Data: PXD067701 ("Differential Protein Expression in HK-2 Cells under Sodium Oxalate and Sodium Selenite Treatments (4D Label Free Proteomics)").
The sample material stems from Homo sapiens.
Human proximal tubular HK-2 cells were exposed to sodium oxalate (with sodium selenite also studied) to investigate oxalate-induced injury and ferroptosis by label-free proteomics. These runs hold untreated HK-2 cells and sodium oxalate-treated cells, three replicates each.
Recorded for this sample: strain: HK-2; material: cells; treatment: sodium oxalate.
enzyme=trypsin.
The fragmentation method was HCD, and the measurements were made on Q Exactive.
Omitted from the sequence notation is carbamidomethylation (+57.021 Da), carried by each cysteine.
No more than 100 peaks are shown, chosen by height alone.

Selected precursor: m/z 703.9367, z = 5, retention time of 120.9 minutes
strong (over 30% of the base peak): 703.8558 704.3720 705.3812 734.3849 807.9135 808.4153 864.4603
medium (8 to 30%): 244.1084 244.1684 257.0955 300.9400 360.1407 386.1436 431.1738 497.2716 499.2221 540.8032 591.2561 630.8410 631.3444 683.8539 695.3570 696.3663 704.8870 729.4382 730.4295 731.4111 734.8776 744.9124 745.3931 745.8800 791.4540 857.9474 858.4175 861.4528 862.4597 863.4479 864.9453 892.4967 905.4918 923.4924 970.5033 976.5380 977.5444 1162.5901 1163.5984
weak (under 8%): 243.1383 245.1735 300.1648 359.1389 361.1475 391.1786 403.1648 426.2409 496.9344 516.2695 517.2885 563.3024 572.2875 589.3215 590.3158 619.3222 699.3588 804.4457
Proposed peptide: VDSDDQWGEYSCVFLPEPMGTANIQLHGPPR
ID confidence: good
Chemical formula: C154H227N41O50S2; Theoretical neutral mass: 3514.5922 Da; Mass error: +15.6 ppm; Matched intensity: 12%; Backbone bonds with an ion: 8 of 30; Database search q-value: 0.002
Fragment matches:
- y4+, 426.2409
- y14+++, 496.9344
- y14+++ M+1, 497.2716
- y5+, 563.3024
- y16+++, 572.2875
- y12++, 630.8410
- y12++ M+1, 631.3444
- y13++, 696.3663
- y20+++, 745.3931
- y7+, 804.4457
- y16++, 857.9474
- y17-H2O++, 905.4918